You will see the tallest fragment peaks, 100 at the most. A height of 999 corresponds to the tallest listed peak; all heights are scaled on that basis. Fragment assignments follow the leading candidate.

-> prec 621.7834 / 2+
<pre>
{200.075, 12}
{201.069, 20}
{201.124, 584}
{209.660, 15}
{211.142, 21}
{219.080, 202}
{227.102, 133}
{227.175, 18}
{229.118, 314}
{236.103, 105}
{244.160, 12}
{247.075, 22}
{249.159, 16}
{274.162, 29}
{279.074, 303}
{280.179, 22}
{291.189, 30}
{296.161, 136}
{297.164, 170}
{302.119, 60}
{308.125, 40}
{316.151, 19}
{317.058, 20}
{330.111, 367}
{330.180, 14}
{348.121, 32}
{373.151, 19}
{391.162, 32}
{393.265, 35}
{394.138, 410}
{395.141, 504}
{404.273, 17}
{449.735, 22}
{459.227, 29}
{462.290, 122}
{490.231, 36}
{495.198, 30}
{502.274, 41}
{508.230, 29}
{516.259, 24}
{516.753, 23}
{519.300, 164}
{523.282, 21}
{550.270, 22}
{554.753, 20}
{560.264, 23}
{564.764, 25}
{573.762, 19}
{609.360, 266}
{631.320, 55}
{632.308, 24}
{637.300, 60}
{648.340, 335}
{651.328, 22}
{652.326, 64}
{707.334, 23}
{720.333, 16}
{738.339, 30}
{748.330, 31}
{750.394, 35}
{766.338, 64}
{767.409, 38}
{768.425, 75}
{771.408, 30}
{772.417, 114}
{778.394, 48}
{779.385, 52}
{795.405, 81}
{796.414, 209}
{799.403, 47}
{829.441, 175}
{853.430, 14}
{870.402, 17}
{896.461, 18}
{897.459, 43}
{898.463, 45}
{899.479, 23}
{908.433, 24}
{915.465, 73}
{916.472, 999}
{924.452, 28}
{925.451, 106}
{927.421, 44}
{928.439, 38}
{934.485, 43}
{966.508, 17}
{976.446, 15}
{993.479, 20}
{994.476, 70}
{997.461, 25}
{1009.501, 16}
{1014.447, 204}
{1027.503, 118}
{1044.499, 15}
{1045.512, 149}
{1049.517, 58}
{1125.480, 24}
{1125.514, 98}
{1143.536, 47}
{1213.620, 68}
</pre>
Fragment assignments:
  201.124 a2
  229.118 b2
  280.179 y2
  308.125 SGY internal
  316.151 b3
  393.265 y3
  462.290 y4-H3PO4
  560.264 y4
  609.360 y5-H3PO4
  707.334 y5
  772.417 y6-H3PO4
  829.441 y7-H3PO4
  870.402 y6
  916.472 y8-H3PO4
  927.421 y7
  1014.447 y8
  1045.512 y9-H3PO4
  1125.480 y9-H2O
Candidates, best first:
#1 VESGYFS[+79.9663]LEK[+4.0251] (99%)
Mods: phosphorylation on S7 and a SILAC label on K10
Elemental formula: C53H76[2H]4N11O21P
Theoretical neutral mass: 1241.5519 Da
Mass error: +0.3 ppm
Matched intensity: 36%
Cleavages seen: 7 of 9
From protein: Myosin phosphatase Rho-interacting protein (MPRIP, Q6WCQ1)
Protein's organism: Homo sapiens
Measured neutral mass: 1241.552 Da
Order not fixed by the main ion series: V1-E2, E9-K10

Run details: The specimen is from Homo sapiens. Protease used: trypsin. Note that the instrument was Q Exactive HF-X. The software merged each recognised isotope cluster into one peak at charge 1.